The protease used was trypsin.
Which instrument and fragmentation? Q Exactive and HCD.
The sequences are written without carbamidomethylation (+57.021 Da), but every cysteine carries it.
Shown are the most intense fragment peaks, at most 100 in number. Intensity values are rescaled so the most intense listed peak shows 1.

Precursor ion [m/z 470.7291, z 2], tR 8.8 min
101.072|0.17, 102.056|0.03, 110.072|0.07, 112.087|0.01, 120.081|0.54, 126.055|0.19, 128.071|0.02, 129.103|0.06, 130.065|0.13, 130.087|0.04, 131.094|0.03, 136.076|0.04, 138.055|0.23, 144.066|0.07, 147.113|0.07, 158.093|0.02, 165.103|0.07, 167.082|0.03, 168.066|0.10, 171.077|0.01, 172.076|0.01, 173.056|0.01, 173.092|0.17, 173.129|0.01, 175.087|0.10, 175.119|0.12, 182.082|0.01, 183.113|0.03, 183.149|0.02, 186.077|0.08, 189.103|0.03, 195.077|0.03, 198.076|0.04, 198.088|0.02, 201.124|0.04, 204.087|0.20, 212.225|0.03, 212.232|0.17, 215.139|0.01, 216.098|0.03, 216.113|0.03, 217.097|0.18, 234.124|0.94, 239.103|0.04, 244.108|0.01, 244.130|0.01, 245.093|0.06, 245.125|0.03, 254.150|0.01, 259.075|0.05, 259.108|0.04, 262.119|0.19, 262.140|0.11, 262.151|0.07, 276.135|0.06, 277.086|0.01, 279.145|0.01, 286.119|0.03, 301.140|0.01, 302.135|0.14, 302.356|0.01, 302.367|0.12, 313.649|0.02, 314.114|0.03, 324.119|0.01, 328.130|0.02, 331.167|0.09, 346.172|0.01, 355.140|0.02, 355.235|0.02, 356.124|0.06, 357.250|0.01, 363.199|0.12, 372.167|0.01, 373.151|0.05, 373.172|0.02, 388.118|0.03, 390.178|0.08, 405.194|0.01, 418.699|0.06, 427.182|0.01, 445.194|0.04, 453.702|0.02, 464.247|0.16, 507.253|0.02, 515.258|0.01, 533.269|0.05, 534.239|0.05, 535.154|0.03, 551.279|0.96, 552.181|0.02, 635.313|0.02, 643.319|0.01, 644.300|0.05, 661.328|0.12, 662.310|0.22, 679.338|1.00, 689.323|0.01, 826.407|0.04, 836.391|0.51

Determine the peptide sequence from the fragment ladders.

Charge 2+ and m/z 470.7291 put the neutral mass of the precursor at 939.444 Da.

y series from the C-terminal end, starting value H2O + H+ (19.018):
y1 175.119: +156.101 = R
y2 262.151: +87.032 = S
y3 363.199: +101.048 = T
y4 464.247: +101.048 = T
y5 551.279: +87.032 = S
y6 679.338: +128.059 = Q
y7 826.407: +147.069 = F
Delta mass, final y ion to intact peptide (MH+): 114.04 = N

b-ion ladder, read starting at the N-terminus, from a single proton (1.007):
b2 262.119: +261.112 = a gap (could be F + N, in either order)
b3 390.178: +128.059 = Q

The sequence assigned to this spectrum is NFQSTTSR, and its computed mass is 939.441 Da.

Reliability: 99%
Fragment matches:
mz,ion
101.07,Imm-Q
112.09,Imm-R-NH3
120.08,Imm-F
158.09,y(1)-NH3
175.12,y(1)
198.09,internal QS-H2O
216.10,internal QS
234.12,a(2)
244.11,b(2)-H2O
245.09,b(2)-NH3
245.13,y(2)-NH3
262.12,b(2)
262.15,y(2)
276.14,internal FQ
331.17,y(6)-H2O++
346.17,y(3)-NH3
363.20,y(3)
372.17,b(3)-H2O
373.15,b(3)-NH3
390.18,b(3)
405.19,y(7)-NH3++
464.25,y(4)
533.27,y(5)-H2O
551.28,y(5)
661.33,y(6)-H2O
662.31,y(6)-NH3
679.34,y(6)
826.41,y(7)